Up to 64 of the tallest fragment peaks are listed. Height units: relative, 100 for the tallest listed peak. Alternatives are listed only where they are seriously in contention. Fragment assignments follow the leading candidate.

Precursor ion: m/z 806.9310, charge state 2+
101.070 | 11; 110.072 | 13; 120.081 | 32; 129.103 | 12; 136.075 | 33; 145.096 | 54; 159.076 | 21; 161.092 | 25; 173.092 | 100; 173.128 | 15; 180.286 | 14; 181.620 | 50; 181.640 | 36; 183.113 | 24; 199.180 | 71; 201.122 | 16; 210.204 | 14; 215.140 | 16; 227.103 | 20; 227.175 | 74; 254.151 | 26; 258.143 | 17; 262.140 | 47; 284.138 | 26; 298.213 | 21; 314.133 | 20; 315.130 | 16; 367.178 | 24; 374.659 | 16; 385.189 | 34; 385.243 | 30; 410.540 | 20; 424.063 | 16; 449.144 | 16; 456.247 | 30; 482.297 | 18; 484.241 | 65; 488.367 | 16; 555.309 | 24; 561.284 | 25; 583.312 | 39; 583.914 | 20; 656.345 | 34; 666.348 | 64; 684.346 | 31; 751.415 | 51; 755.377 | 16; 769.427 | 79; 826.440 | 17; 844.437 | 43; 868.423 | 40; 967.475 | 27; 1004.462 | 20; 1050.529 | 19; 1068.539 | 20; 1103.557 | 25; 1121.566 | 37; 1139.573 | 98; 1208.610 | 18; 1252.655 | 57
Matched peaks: 161.092 (y2), 262.140 (y3), 844.437 (y9), 227.175 (b2), 298.213 (b3), 385.243 (b4), 482.297 (b5), 769.427 (b7), 1139.573 (b11), 1252.655 (b12), 751.415 (b7-H2O), 1121.566 (b11-H2O), 199.180 (a2), 258.143 (int SGL), 314.133 (int PES), 367.178 (int PWT-H2O), 385.189 (int PWT), 484.241 (int PESGL), 583.312 (int PESGLV)
Assignment: LLASPWTPESGLVTAA (almost certain, 99%)
PTMs: none; Calculated mass: 1611.8508 Da; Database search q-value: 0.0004; Neutral mass: 1611.847 Da; Cleavage: one end was not made by the enzyme

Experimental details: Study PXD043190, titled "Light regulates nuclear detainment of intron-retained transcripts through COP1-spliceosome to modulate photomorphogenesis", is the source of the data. Organism of origin: Arabidopsis thaliana. Sample conditions: genotype: DCS2 overexpression (YFP tag); treatment: immunoprecipitation bait DCS2 (YFP tag). The peptides result from digestion with trypsin. The measurements used Orbitrap Fusion as the mass spectrometer and HCD for fragmentation.